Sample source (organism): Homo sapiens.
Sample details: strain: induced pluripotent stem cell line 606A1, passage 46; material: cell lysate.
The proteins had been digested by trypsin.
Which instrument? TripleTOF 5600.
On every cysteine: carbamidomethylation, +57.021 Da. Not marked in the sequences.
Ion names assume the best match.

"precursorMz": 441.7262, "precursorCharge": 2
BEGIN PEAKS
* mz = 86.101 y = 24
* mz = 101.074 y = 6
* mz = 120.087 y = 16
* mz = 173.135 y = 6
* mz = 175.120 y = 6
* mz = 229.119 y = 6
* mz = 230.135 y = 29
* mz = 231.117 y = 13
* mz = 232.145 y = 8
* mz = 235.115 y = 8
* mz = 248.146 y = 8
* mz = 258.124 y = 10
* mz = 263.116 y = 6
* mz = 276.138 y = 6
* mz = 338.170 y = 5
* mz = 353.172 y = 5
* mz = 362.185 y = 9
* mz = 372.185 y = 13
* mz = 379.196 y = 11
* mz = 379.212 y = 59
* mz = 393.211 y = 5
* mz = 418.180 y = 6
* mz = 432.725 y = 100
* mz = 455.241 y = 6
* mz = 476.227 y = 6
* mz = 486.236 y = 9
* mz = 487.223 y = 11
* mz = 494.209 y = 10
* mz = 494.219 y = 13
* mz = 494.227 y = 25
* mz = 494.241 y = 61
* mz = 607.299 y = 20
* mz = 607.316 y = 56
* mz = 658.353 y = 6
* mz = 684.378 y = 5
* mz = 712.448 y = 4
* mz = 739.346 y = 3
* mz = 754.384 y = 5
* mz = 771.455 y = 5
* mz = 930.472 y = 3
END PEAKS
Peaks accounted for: y1 175.12 | y2 232.15 | y3 379.21 | y4 494.24 | y5 607.32 | y6 754.38 | b2 276.14 | y3-17 362.19 | y4-18 476.23 | b2-18 258.12 | b3-17 372.19 | b4-18 486.24 | b4-17 487.22 | parent-18^2 432.73 | int LD 229.12
Candidate peptides:
  QFLDFGR (prob. 99%)
Molecular formula: C41H59N11O11; Explained intensity: 60%; Protein match: [Pyruvate dehydrogenase (acetyl-transferring)] kinase isozyme 3, mitochondrial (PDK3, Q15120); Protein positions: 31-37; Species: Homo sapiens; Observed mass: 881.438 Da